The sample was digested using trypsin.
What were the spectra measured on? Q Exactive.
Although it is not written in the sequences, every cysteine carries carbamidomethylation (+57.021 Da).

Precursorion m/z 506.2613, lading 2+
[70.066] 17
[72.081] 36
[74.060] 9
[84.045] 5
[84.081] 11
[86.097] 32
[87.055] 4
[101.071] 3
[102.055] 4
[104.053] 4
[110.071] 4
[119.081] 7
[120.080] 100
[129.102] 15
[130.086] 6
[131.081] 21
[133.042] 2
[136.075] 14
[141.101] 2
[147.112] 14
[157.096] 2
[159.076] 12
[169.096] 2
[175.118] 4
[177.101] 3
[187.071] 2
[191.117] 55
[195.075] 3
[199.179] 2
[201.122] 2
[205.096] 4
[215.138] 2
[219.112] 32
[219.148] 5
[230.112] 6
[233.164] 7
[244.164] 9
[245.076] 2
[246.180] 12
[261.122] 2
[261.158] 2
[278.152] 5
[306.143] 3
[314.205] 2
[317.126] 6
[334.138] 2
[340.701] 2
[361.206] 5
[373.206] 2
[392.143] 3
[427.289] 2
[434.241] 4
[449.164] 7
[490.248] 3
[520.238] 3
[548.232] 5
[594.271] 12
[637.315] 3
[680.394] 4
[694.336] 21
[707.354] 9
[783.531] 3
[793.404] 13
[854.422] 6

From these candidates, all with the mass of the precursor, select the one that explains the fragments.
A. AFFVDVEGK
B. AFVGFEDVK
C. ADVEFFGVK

Option: B; peptide: AFVGFEDVK.

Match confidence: secure
Ions assigned: 120.080 [Imm-F] | 191.117 [a2] | 72.081 [Imm-V] | 219.112 [b2] | 694.336 [y6] | 129.102 [y1-H2O] | 147.112 [y1] | 793.404 [y7] | 246.180 [y2] | 84.081 [Imm-K-NH3] | 449.164 [GFED internal] | 130.086 [y1-NH3] | 84.045 [Imm-E-H2O] | 361.206 [y3] | 205.096 [GF internal] | 102.055 [Imm-E] | 637.315 [y5] | 392.143 [FED internal] | 177.101 [GF-CO internal] | 490.248 [y4] | 157.096 [VG internal] | 334.138 [GFE internal] | 245.076 [ED internal]
Likely co-fragmented peptide: SAFLCGVMK (2+, m/z 506.75): 159.076 [b2] | 278.152 [y2] | 306.143 [b3] | 434.241 [y4] | 594.271 [y5] | 707.354 [y6] | 854.422 [y7]